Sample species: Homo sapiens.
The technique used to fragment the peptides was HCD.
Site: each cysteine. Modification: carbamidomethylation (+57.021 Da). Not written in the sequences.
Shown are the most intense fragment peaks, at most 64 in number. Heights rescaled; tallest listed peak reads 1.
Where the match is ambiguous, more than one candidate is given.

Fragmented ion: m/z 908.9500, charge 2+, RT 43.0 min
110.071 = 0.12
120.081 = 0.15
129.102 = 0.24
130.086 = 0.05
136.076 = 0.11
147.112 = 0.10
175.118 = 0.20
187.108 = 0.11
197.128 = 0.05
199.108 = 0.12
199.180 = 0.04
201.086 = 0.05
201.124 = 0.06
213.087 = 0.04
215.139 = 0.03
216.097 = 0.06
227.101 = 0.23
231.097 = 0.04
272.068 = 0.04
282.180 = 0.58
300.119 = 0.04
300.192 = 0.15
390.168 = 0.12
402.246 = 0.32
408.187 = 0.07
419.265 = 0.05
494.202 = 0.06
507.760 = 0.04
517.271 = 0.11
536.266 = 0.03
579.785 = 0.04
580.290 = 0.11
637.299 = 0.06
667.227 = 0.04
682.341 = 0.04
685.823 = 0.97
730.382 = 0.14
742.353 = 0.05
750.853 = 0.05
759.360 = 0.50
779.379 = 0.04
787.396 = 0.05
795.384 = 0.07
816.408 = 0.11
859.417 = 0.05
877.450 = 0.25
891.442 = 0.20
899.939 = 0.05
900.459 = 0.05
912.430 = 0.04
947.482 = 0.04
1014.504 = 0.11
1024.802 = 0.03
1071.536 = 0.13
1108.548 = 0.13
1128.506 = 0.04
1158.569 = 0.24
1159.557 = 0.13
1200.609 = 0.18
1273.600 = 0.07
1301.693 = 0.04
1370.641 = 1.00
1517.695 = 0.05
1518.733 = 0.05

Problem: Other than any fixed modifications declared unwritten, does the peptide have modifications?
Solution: The answer is no.

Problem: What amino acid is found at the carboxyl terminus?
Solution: Arginine, symbol R.

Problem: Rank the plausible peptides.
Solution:
1. VSIFPDSGHFNVDNIR [99%]

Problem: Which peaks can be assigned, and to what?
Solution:
| m/z | ion |
|---|---|
| 1370.641 | y12 |
| 685.823 | y12(2+) |
| 282.180 | b3-H2O |
| 759.360 | y13(2+) |
| 402.246 | y3 |
| 877.450 | y7 |
| 1158.569 | y10 |
| 175.118 | y1 |
| 120.081 | imm F |
| 300.192 | b3 |
| 730.382 | y6 |
| 1071.536 | y9 |
| 110.071 | imm H |
| 517.271 | y4 |
| 1014.504 | y8 |
| 187.108 | b2 |
| 1273.600 | y11 |
| 201.124 | SI internal |
| 637.299 | y11(2+) |
| 750.853 | y13-NH3(2+) |
| 899.939 | parent-H2O(2+) |
| 859.417 | y15(2+) |
| 1517.695 | y13 |
| 507.760 | y8(2+) |
| 213.087 | PD internal |
| 300.119 | PDS internal |
| 579.785 | y10(2+) |
| 536.266 | y9(2+) |

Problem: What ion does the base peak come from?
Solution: m/z 1370.641 is y12: the last 12 residues (PDSGHFNVDNIR), charge 1+.

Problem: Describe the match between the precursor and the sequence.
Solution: From the calculated m/z, 908.9525, an error of -2.7 ppm follows.

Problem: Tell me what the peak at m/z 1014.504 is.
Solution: The m/z 1014.504 peak is y8, meaning the last 8 residues (HFNVDNIR), charge 1+.

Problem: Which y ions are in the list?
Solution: y1, y3, y4, y6, y7, y8, y9, y10, y11, y12, y13 and y15.